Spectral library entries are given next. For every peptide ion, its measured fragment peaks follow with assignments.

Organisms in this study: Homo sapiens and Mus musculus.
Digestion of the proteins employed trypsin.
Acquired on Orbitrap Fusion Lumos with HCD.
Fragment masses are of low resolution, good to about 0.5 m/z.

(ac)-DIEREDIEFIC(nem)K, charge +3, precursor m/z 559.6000
136.12 85
147.17 133 y(1)
175.11 76
183.15 116
199.14 75
201.11 228
225.15 137
229.11 155
233.16 139
243.16 725 a(2)
244.04 104
246.20 74
253.18 91 b(2)-H2O
257.11 999
258.15 124
261.18 84
271.10 78 b(2)
299.14 136
375.13 672 y(2)
376.18 125 y(2) M+1
401.16 89 b(6)++
446.13 74
458.23 83
488.28 123 y(3)
489.21 104
530.20 289
532.59 92
541.53 96
550.38 98
581.44 77
635.28 214 y(4)
636.31 119
639.55 88 y(9)++
643.28 92
648.30 132
660.86 84
669.09 92
672.42 123
673.42 73
695.05 127
696.06 83
704.12 548 y(10)++
704.95 239
729.28 79
746.34 97 y(5)-H2O
749.35 117
754.45 84
760.58 87 y(11)++
764.33 174 y(5)
765.46 131
772.35 76 a(6)
782.42 87
800.38 580 b(6)
801.31 322 b(6) M+1
819.52 224
820.37 86
862.52 996
863.55 446
913.40 148 b(7)
914.40 73 b(7) M+1
919.47 176
920.38 74
1004.47 110
1032.55 104
Match probability: 85%